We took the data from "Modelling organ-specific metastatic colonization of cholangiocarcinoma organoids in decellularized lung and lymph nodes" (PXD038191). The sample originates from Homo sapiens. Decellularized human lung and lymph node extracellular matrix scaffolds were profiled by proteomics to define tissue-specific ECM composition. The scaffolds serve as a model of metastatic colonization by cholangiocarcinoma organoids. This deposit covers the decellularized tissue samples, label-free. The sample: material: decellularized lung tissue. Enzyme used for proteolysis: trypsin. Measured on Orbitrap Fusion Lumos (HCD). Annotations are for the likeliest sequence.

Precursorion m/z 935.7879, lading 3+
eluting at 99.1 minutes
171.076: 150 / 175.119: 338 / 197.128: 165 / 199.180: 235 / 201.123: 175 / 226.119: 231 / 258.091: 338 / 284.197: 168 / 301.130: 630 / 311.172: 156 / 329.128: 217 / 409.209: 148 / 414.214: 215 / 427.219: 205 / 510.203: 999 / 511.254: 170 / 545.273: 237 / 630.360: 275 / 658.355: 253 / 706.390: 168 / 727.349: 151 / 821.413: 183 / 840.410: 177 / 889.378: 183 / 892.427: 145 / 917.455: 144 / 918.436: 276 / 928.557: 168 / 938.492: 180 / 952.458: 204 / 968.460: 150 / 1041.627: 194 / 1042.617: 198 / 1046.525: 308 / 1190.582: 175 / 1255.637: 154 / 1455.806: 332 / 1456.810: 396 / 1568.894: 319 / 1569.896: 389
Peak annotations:
mz,ion
175.119,y1 +R
706.390,y6
821.413,y7 +D
1046.525,y9 +PQ
1190.582,y11 +GS
284.197,b3 +IIG
199.180,a2
Likeliest peptide: IIGIFSGHQWVDM(+15.99)N(+0.98)GSPQDFN(+0.98)VAVR
Reliability: 0.55
Close rivals: IIGIFSGHQWVDM(+15.99)NGSPQDFN(+0.98)VAVR with an M+1 precursor 0.10; IIGIFSGHQW(+15.99)VDMN(+0.98)GSPQDFN(+0.98)VAVR 0.05